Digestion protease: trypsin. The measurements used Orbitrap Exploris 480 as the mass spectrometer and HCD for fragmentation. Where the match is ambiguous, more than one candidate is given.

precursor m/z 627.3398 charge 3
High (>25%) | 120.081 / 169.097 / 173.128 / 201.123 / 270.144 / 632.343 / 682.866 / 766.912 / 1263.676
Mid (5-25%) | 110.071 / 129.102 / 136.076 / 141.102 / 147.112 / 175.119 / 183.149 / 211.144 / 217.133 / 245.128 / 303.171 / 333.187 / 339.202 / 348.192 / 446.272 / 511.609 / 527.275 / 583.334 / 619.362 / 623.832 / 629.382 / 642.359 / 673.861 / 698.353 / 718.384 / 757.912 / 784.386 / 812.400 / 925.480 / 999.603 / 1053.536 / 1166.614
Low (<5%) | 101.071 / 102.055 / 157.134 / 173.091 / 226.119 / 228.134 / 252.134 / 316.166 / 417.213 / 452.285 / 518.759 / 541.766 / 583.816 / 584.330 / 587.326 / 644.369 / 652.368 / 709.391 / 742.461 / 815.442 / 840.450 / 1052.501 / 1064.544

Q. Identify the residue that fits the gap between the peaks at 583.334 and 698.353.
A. That is a gap of 115.019, so it matches aspartate (D) (residue mass 115.027).

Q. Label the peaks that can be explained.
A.
mz,ion
101.07,Imm-Q
110.07,Imm-H
120.08,Imm-F
141.10,int. PA-CO
169.10,int. PA
173.09,int. AT
173.13,a2
175.12,y1
183.15,int. PL-CO
201.12,b2
211.14,int. PL
217.13,int. FP-CO
228.13,int. LN
245.13,int. FP
252.13,int. PAT-H2O
270.14,int. PAT
316.17,int. FPA
333.19,y3
339.20,int. PLQ
348.19,b3
417.21,int. FPAT
446.27,y4
452.29,int. PLQL
511.61,y14^3+
518.76,y9-NH3^2+
527.28,y9^2+
583.33,y5
583.82,y10^2+
623.83,y11-NH3^2+
632.34,y11^2+
673.86,y12-H2O^2+
682.87,y12^2+
698.35,y6
718.38,y13^2+
757.91,y14-H2O^2+
766.91,y14^2+
812.40,y7
840.45,y15^2+
925.48,y8
1053.54,y9
1263.68,y11

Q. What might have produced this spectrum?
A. SLFPATPLQLNDHLSAR
Estimated confidence: firm, 99%